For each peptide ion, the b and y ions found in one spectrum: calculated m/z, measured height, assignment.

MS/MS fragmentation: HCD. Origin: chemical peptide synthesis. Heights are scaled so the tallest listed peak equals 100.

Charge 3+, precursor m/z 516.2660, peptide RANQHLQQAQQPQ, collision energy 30
147.076:50 (y1)
244.129:100 (y2)
360.699:4 (b6²⁺)
424.728:14 (b7²⁺)
470.247:3 (b4)
488.757:42 (b8²⁺)
524.276:48 (b9²⁺)
588.305:58 (b10²⁺)
607.306:10 (b5)
652.334:48 (b11²⁺)
720.390:14 (b6)
848.449:9 (b7)
1047.544:5 (b9)

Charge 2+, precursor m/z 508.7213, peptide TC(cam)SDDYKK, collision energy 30
147.113:16 (y1)
262.086:37 (b2)
275.208:9 (y2)
349.118:2 (b3)
438.271:16 (y3)
458.197:37 (y7²⁺)
464.145:1 (b4)
553.298:11 (y4)
579.172:4 (b5)
668.325:11 (y5)
742.235:1 (b6)
755.357:100 (y6)
870.330:1 (b7)
915.388:16 (y7)

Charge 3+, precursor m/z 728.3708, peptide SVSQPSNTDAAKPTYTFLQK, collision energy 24
147.113:1 (y1)
187.108:24 (b2)
274.140:3 (b3)
275.171:1 (y2)
388.255:1 (y3)
402.198:4 (b4)
499.271:2 (y8²⁺)
535.324:1 (y4)
563.319:1 (y9²⁺)
598.837:1 (y10²⁺)
634.356:1 (y11²⁺)
636.372:1 (y5)
691.869:1 (y12²⁺)
700.326:1 (b7)
742.393:1 (y13²⁺)
799.415:2 (y14²⁺)
842.931:3 (y15²⁺)
891.457:100 (y16²⁺)
900.483:1 (y7)
916.401:1 (b9)
955.486:2 (y17²⁺)
997.535:5 (y8)
999.002:26 (y18²⁺)
1058.475:1 (b11)
1125.630:1 (y9)
1196.667:1 (y10)
1267.704:1 (y11)
1382.731:1 (y12)
1483.779:1 (y13)
1781.907:1 (y16)

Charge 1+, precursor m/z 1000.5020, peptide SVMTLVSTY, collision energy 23
182.081:1 (y1)
187.108:1 (b2)
283.129:2 (y2)
318.148:3 (b3)
370.161:3 (y3)
419.196:19 (b4)
469.229:7 (y4)
532.280:75 (b5)
582.313:9 (y5)
631.348:100 (b6)
683.361:10 (y6)
718.380:27 (b7)
814.401:6 (y7)
819.428:12 (b8)

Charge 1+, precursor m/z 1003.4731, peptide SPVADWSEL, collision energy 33
185.092:36 (b2)
284.160:62 (b3)
348.177:5 (y3)
355.198:40 (b4)
470.225:100 (b5)
656.304:22 (b6)
743.336:10 (b7)

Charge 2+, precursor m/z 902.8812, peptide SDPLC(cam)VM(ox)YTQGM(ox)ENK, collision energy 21
147.113:2 (y1)
203.066:1 (b2)
261.156:3 (y2)
300.119:7 (b3)
390.198:4 (y3)
413.203:9 (b4)
537.234:2 (y4)
573.234:12 (b5)
594.255:10 (y5)
672.302:12 (b6)
696.783:7 (y11²⁺)
722.314:7 (y6)
753.325:1 (y12²⁺)
801.852:100 (y13²⁺)
819.338:8 (b7)
823.361:10 (y7)
859.365:2 (y14²⁺)
982.401:5 (b8)
986.425:11 (y8)
1083.448:3 (b9)
1133.460:17 (y9)
1211.507:3 (b10)
1232.529:10 (y10)
1268.529:1 (b11)
1392.559:13 (y11)
1415.564:1 (b12)
1505.643:1 (y12)
1544.607:1 (b13)
1658.650:1 (b14)

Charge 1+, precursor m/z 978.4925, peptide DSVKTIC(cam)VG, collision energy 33
203.066:11 (b2)
302.135:13 (b3)
335.138:14 (y3)
430.230:36 (b4)
448.222:4 (y4)
531.277:100 (b5)
549.270:2 (y5)
644.361:35 (b6)
677.365:28 (y6)
776.433:5 (y7)
804.392:14 (b7)
903.460:11 (b8)

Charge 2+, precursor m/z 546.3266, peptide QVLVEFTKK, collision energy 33
147.113:100 (y1)
228.134:47 (b2)
275.208:20 (y2)
341.218:11 (b3)
376.255:13 (y3)
432.763:17 (y7²⁺)
473.274:7 (b8²⁺)
652.366:65 (y5)
751.435:49 (y6)
864.519:61 (y7)

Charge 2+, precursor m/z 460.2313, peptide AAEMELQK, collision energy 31
143.081:82 (b2)
147.113:19 (y1)
259.153:4 (y4²⁺)
272.124:17 (b3)
275.171:36 (y2)
324.673:2 (y5²⁺)
388.255:42 (y3)
403.165:2 (b4)
424.713:1 (y7²⁺)
517.298:38 (y4)
532.207:2 (b5)
645.291:1 (b6)
648.339:85 (y5)
777.381:100 (y6)
848.418:31 (y7)